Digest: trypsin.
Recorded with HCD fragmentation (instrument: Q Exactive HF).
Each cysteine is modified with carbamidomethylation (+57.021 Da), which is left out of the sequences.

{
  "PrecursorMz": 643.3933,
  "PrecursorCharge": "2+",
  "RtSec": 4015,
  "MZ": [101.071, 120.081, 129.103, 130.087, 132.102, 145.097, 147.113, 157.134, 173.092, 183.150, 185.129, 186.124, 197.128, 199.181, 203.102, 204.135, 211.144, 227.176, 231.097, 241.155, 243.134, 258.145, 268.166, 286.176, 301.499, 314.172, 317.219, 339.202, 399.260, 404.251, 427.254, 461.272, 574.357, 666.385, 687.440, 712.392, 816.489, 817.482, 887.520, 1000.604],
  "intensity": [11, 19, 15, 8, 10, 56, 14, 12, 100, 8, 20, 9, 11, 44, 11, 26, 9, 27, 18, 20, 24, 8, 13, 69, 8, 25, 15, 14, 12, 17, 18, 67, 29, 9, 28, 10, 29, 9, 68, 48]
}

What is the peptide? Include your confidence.
TAILAELIGSLGK
Assignment confidence: confident
Next best: none

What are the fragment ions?
b2 = 173.092 | b3 = 286.176 | y9 = 887.520 | y5 = 461.272 | a2 = 145.097 | y10 = 1000.604 | int(IL-28) = 199.181 | y6 = 574.357 | y8 = 816.489 | y7 = 687.440 | int(IL) = 227.176 | y2 = 204.135 | int(LAE) = 314.172 | int(EL) = 243.134 | int(AI) = 185.129 | int(ILAE) = 427.254 | y4 = 404.251 | y3 = 317.219 | y1-18 = 129.103 | y1 = 147.113 | b3-18 = 268.166 | int(AI-28) = 157.134 | b4 = 399.260 | y2-18 = 186.124 | y1-17 = 130.087 | int(IGS) = 258.145

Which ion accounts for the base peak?
It is b2 at m/z 173.092: the first 2 residues (TA), charge 1+.